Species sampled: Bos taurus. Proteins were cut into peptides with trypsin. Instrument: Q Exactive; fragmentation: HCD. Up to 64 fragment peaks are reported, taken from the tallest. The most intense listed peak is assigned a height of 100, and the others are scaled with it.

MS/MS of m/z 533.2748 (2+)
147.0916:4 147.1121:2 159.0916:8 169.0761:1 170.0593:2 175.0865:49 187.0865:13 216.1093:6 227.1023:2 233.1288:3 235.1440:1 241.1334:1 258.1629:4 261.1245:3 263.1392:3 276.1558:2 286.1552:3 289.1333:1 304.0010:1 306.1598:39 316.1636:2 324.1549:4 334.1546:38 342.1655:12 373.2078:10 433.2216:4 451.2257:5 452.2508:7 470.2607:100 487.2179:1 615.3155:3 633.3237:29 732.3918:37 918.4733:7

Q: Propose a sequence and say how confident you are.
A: FWVYPPEK (99%)

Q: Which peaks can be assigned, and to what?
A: y1 at 147.1121 | y2 at 276.1558 | y3 at 373.2078 | y4 at 470.2607 | y5 at 633.3237 | y6 at 732.3918 | y7 at 918.4733 | b2 at 334.1546 | b3 at 433.2216 | y4-H2O at 452.2508 | y5-H2O at 615.3155 | y7-NH3^2 at 451.2257 | a2 at 306.1598 | internal-PE at 227.1023 | internal-YP-CO at 233.1288 | internal-VY-CO at 235.1440 | internal-YP at 261.1245 | internal-VY at 263.1392 | internal-WV at 286.1552 | internal-PPE at 324.1549 | internal-YPPE at 487.2179 | immonium W at 159.0916

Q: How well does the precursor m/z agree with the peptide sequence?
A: theoretical_mz=533.2738; error=+1.8 ppm.

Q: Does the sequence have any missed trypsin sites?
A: No.